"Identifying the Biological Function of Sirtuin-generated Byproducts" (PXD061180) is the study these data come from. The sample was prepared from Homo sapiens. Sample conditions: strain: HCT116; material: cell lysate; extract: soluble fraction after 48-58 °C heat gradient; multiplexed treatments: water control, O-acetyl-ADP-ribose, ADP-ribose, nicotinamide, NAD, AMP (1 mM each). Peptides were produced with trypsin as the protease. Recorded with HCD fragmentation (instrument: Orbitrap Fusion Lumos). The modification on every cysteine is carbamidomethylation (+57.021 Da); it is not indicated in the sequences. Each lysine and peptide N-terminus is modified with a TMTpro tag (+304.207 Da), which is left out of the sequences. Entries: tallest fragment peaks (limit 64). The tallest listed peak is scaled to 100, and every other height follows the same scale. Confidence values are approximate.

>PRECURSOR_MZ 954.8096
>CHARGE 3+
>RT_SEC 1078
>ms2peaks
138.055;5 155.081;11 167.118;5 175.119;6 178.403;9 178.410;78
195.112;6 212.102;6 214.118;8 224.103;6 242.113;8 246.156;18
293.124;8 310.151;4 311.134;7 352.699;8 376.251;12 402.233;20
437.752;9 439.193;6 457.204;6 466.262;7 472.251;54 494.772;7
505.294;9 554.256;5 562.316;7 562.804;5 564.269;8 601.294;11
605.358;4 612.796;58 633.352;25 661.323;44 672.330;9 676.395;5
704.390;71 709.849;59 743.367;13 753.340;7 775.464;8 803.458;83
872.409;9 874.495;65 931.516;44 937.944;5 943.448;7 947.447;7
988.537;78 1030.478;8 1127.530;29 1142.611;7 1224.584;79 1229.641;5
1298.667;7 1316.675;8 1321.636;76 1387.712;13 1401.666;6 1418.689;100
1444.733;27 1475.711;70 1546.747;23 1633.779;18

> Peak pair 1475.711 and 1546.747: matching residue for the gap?
The residue mass of alanine (A) is 71.037, which matches the gap of 71.036.

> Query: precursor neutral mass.
With 1.00728 as the proton mass, (m/z − 1.00728) × 3 = 2861.407 Da.

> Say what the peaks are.
155.081: int(GP); 167.118: int(PP-CO); 175.119: y_1; 195.112: int(PP); 212.102: int(GGP); 224.103: int(PGS-H2O); 242.113: int(PGS); 246.156: y_2; 376.251: b_1; 457.204: int(PGSSAG); 472.251: y_4; 505.294: b_2; 562.316: b_3; 564.269: y_11++; 601.294: y_5; 605.358: a_4; 612.796: y_12++; 633.352: b_4; 661.323: y_13++; 672.330: y_6; 676.395: a_5; 704.390: b_5; 709.849: y_14++; 743.367: y_7; 775.464: a_6; 803.458: b_6; 872.409: y_8; 874.495: b_7; 931.516: b_8; 937.944: y_20++; 943.448: y_9; 988.537: b_9; 1030.478: y_10; 1127.530: y_11; 1142.611: b_11; 1224.584: y_12; 1229.641: b_12; 1298.667: b_13-H2O; 1316.675: b_13; 1321.636: y_13; 1387.712: b_14; 1401.666: y_14-NH3; 1418.689: y_14; 1444.733: b_15; 1475.711: y_15; 1546.747: y_16; 1633.779: y_17

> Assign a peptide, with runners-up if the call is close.
AEGAAVAGGPGSSAGPPPPSAEAAEPEAR
How sure: almost certain

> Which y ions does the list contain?
y1, y2, y4, y5, y6, y7, y8, y9, y10, y11, y12, y13, y14, y15, y16, y17 and y20.

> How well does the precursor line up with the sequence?
Calculation gives m/z 954.8111, hence an error of -1.6 ppm.